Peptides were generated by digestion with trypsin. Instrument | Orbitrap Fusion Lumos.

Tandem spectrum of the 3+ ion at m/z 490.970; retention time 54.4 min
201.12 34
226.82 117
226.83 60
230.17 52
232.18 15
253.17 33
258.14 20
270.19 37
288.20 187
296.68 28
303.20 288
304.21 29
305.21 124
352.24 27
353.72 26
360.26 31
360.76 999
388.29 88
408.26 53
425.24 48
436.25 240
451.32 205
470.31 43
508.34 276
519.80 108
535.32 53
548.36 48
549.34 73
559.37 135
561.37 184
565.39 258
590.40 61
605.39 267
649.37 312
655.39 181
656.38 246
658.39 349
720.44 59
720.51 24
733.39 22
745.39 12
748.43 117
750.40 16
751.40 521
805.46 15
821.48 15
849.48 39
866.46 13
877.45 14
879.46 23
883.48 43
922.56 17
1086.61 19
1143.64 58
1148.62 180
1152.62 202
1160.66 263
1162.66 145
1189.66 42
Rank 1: (+304.21)-MISDIRK(+304.21)
Confidence: high
Lower-ranked matches: none found
PTMs: a TMTpro tag on the N-terminus and a TMTpro tag on K7 | Calculated mass: 1469.8885 Da | Share of listed intensity explained: 33% | Cleavages seen: 5 of 6 | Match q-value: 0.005 | Precursor neutral mass: 1469.888 Da | Stretches of unproven order: S3-D4
Marked peaks: {"360.76": "y3++", "751.40": "b4", "436.25": "b1", "451.32": "y1", "305.21": "cleaved tag", "549.34": "b2", "590.40": "y2-NH3", "408.26": "a1", "304.21": "y2++", "352.24": "y3-NH3++", "720.51": "y3", "733.39": "b4-H2O", "922.56": "y5"}